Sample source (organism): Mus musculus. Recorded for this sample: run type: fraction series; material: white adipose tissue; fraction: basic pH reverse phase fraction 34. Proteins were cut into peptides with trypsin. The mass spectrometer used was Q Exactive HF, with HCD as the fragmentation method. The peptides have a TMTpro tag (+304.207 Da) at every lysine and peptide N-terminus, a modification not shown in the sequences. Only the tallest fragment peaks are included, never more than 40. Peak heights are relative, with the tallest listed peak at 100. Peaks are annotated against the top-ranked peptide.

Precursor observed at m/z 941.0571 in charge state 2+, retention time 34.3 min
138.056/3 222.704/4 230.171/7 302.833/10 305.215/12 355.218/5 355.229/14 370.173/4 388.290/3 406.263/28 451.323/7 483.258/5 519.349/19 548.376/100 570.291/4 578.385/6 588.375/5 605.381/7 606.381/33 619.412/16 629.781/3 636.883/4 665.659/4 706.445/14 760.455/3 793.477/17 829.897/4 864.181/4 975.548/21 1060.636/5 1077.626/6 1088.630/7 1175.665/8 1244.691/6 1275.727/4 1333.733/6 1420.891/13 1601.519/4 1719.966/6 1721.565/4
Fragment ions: {"451.323": "y1 +K", "548.376": "y2 +P", "619.412": "y3 +A", "706.445": "y4 +S", "793.477": "y5 +S", "1077.626": "y8 +GNI", "1275.727": "y10 +PT", "406.263": "b1 +T", "519.349": "b2 +L", "606.381": "b3 +S", "975.548": "b7", "1088.630": "b8 +I", "1175.665": "b9 +S", "1333.733": "b11 +SA", "588.375": "b3-H2O", "1244.691": "b10-H2O", "578.385": "a3", "1060.636": "a8", "370.173": "internal-PTGN", "483.258": "internal-PTGNI", "570.291": "internal-PTGNIS", "305.215": "cleaved tag"}
Peptide call: TLSPTGNISSAPK (firm)
Chemical formula: C70[13C]14H143N17[15N]4O26; Cleavages seen: 10 of 12; Protein's organism: Mus musculus; Residues the ladder does not order: P4-T5, G6-N7